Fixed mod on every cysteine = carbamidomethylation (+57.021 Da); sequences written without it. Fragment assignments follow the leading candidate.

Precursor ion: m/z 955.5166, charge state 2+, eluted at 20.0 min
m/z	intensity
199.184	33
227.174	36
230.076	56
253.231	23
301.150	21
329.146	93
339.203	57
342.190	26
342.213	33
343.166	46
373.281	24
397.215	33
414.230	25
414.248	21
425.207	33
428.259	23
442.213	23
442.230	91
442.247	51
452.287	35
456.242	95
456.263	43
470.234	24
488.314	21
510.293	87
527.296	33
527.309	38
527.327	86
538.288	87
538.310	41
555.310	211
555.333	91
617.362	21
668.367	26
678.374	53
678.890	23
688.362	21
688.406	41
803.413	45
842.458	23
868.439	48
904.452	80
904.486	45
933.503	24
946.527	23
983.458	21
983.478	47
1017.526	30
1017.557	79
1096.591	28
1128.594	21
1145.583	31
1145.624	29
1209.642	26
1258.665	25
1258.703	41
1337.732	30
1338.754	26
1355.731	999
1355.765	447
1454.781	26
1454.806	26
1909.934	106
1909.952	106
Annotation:
199.184 → a2
227.174 → b2
230.076 → DN internal
329.146 → DNV internal
339.203 → PLQ internal
373.281 → y3
442.230 → LDNV internal
452.287 → PLQL internal
456.242 → b4
488.314 → y4
538.288 → b5-NH3
555.310 → b5
617.362 → y5
678.374 → y12(2+)
803.413 → y7
842.458 → y15(2+)
904.452 → y8
946.527 → prec-H2O(2+)
1017.557 → y9
1128.594 → y10-NH3
1145.624 → y10
1258.703 → y11
1337.732 → y12-H2O
1355.731 → y12
1454.806 → y13
Possible peptides:
1) LLDNVPLQLTDAEDLLK - 0.90
Modified residues: none
Elemental formula: C85H144N20O29
Monoisotopic mass: 1909.0408 Da
Intensity explained: 54%
Bonds covered: 11 of 16
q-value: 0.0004
Observed mass: 1909.019 Da
Residues whose order the peaks leave open: D3-N4, D11-A12, L15-K17

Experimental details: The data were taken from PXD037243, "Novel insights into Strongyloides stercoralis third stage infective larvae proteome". The sample was taken from Strongyloides stercoralis. Sample conditions: material: infective third-stage larvae (iL3); time: 3 days agar plate culture; extract: RapiGest SF in TEAB lysate, tryptic digest. The protease here was trypsin. The instrument was TripleTOF 5600.